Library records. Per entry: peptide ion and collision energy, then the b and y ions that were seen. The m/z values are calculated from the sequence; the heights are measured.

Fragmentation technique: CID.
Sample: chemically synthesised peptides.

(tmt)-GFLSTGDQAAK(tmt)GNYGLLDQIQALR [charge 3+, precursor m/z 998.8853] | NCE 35
287.192 10 b1
359.240 20 y3
434.260 130 b2
487.299 50 y4
547.344 140 b3
600.383 50 y5
634.376 110 b4
728.441 989 y6
730.896 10 y13(2+)
735.424 70 b5
767.935 440 b11(2+)
792.445 40 b6
796.446 130 b12(2+)
843.468 140 y7
853.467 270 b13(2+)
907.472 889 b7
909.525 140 y14(2+)
934.999 220 b14(2+)
945.044 200 y15(2+)
956.552 130 y8
963.510 250 b15(2+)
980.562 30 y16(2+)
1020.052 140 b16(2+)
1044.592 569 y17(2+)
1069.636 50 y9
1076.594 250 b17(2+)
1102.105 40 y18(2+)
1106.568 120 b9
1126.658 250 y10
1130.616 150 y19(2+)
1134.107 999 b18(2+)
1177.605 90 b10
1181.140 160 y20(2+)
1198.137 150 b19(2+)
1224.656 170 y21(2+)
1254.679 80 b20(2+)
1281.198 220 y22(2+)
1289.721 120 y11
1318.708 80 b21(2+)
1354.226 200 b22(2+)
1403.764 100 y12
1410.768 270 b23(2+)
1460.786 300 y13
1534.863 20 b11
1818.043 30 y14
1889.081 20 y15

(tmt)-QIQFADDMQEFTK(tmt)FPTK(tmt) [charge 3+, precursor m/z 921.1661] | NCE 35
358.229 240 b1
376.276 270 y1
471.313 160 b2
477.323 60 y2
539.855 140 y5(2+)
574.376 839 y3
590.379 90 y6(2+)
599.371 310 b3
663.913 360 y7(2+)
721.445 569 y4
728.434 190 y8(2+)
746.440 230 b4
792.464 90 y9(2+)
817.477 180 b5
857.984 779 y10(2+)
932.504 380 b6
973.011 100 y12(2+)
1008.529 180 y13(2+)
1021.027 699 b13(2+)
1047.531 559 b7
1078.703 170 y5
1082.063 240 y14(2+)
1094.561 999 b14(2+)
1143.088 50 b15(2+)
1146.093 140 y15(2+)
1178.571 130 b8
1179.750 230 y6
1193.611 150 b16(2+)
1202.635 569 y16(2+)
1306.630 90 b9
1326.819 100 y7
1435.672 130 b10
1455.861 50 y8
1582.741 40 b11
1583.920 40 y9
1683.789 130 b12
1714.960 10 y10

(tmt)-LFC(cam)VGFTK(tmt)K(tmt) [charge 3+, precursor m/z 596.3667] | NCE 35
343.254 235 b1
367.270 59 y2(2+)
376.276 176 y1
417.794 88 y3(2+)
490.323 118 b2
491.328 176 y4(2+)
519.839 176 y5(2+)
569.373 118 y6(2+)
649.389 382 y7(2+)
650.353 264 b3
706.412 147 b8(2+)
722.923 999 y8(2+)
733.534 29 y2
749.422 88 b4
806.443 206 b5
834.581 59 y3
953.512 29 b6
981.650 29 y4
1038.671 59 y5

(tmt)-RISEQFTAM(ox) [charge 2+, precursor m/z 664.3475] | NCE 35
495.782 166 b6(2+)
546.306 416 b7(2+)
581.825 999 b8(2+)
715.430 166 b4
843.489 83 b5
990.557 166 b6
1091.605 83 b7
1162.642 166 b8

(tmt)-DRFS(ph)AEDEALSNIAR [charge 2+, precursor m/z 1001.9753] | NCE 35
345.197 120 b1
359.240 180 y3
372.722 250 y7(2+)
437.243 40 y8(2+)
473.283 360 y4
494.757 20 y9(2+)
501.298 210 b2
559.278 120 y10(2+)
560.315 400 y5
594.796 70 y11(2+)
630.261 190 b8(2+)
648.367 230 b3
665.779 90 b9(2+)
673.399 380 y6
678.296 290 y12(2+)
722.321 100 b10(2+)
744.436 330 y7
751.830 220 y13(2+)
815.365 390 b4
829.880 589 y14(2+)
873.479 999 y8
879.401 569 b13(2+)
886.402 519 b5
914.919 649 b14(2+)
988.506 270 y9
1015.445 170 b6
1117.548 180 y10
1130.472 340 b7
1188.585 250 y11
1259.514 170 b8
1330.551 140 b9
1355.584 280 y12
1443.635 100 b10
1502.652 60 y13
1530.667 160 b11
1644.710 110 b12
1658.753 90 y14
1757.794 30 b13
1828.832 160 b14